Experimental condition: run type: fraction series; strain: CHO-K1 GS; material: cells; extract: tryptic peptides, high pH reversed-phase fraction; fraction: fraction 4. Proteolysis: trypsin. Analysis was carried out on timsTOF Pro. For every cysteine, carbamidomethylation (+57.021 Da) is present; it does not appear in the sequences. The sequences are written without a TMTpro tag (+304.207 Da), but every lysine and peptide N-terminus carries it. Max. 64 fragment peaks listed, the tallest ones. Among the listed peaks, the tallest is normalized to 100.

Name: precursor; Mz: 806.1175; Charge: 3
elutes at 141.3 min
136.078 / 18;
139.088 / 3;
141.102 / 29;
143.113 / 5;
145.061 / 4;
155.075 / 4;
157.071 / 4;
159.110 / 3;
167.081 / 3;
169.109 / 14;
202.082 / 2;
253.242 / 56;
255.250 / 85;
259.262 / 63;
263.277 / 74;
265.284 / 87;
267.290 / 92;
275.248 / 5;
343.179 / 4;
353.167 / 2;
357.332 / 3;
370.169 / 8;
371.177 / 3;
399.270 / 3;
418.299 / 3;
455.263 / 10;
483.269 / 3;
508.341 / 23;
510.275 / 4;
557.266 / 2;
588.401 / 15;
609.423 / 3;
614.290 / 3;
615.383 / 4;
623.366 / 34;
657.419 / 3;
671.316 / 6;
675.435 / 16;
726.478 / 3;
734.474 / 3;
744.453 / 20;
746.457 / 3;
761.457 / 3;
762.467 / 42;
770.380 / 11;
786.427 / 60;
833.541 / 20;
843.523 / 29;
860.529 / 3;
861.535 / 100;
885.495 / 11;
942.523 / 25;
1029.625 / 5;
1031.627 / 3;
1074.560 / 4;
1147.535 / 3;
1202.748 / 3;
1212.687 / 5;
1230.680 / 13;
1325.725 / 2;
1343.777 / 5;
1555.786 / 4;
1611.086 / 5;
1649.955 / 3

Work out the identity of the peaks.
| m/z | ion |
|---|---|
| 508.341 | y(2) |
| 623.366 | y(3) |
| 786.427 | y(4) |
| 885.495 | y(5) |
| 942.523 | y(6) |
| 1555.786 | y(13) |
| 418.299 | b(1) |
| 588.401 | b(3) |
| 675.435 | b(4) |
| 762.467 | b(5) |
| 861.535 | b(6) |
| 1029.625 | b(8) |
| 1230.680 | b(11) |
| 1343.777 | b(12) |
| 657.419 | b(4)-H2O |
| 744.453 | b(5)-H2O |
| 843.523 | b(6)-H2O |
| 1212.687 | b(11)-H2O |
| 734.474 | a(5) |
| 833.541 | a(6) |
| 202.082 | internal SGG |
| 370.169 | internal PASGG |
| 136.078 | imm(Y) |

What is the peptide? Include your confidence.
LGLSSVPASGGLMGVYDGK
Assignment confidence: near certain, 99%

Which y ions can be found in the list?
y2, y3, y4, y5, y6 and y13.

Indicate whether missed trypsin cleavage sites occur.
No site was missed.

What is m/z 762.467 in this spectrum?
The peak at m/z 762.467 is b(5): the first 5 residues (LGLSS), charge 1+.

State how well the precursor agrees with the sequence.
Calculated m/z 806.1182 implies an error of -0.9 ppm.